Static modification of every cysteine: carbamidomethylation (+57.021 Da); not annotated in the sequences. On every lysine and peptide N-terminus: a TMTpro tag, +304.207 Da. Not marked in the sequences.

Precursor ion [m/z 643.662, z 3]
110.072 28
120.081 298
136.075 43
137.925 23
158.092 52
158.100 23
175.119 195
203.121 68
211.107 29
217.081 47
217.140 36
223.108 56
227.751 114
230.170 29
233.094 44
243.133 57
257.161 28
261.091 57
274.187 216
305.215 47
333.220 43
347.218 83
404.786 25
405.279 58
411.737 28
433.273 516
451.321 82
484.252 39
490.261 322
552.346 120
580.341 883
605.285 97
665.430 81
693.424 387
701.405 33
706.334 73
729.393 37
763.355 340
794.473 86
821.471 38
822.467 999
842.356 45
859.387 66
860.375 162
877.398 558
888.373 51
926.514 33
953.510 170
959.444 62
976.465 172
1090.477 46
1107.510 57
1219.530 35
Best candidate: QFIEMVNGTDSEVR [confident]
PTMs: only the fixed ones; Chemical formula: C76[13C]7H134N20[15N]2O28S; Calculated monoisotopic mass: 1927.9634 Da; Explained intensity: 87%; Source protein: Ran-binding protein 9 (RANBP9, Q96S59); Protein positions: 448-461; Organism: Homo sapiens; Order not shown by the fragments: S11-E12
Fragment assignments: 175.119: y1; 274.187: y2; 490.261: y4; 605.285: y5; 706.334: y6; 763.355: y7; 877.398: y8; 976.465: y9; 1107.510: y10; 433.273: b1; 580.341: b2; 693.424: b3; 822.467: b4; 953.510: b5; 158.092: y1-NH3; 257.161: y2-NH3; 859.387: y8-H2O; 860.375: y8-NH3; 959.444: y9-NH3; 1090.477: y10-NH3; 1219.530: y11-NH3; 405.279: a1; 552.346: a2; 665.430: a3; 794.473: a4; 217.081: internal-TD; 233.094: internal-EM-CO; 243.133: internal-IE; 261.091: internal-EM; 120.081: F immonium; 305.215: cleaved tag

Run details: Sample species: Homo sapiens. The sample: material: cells. The digestion used trypsin. Fragmentation used: HCD.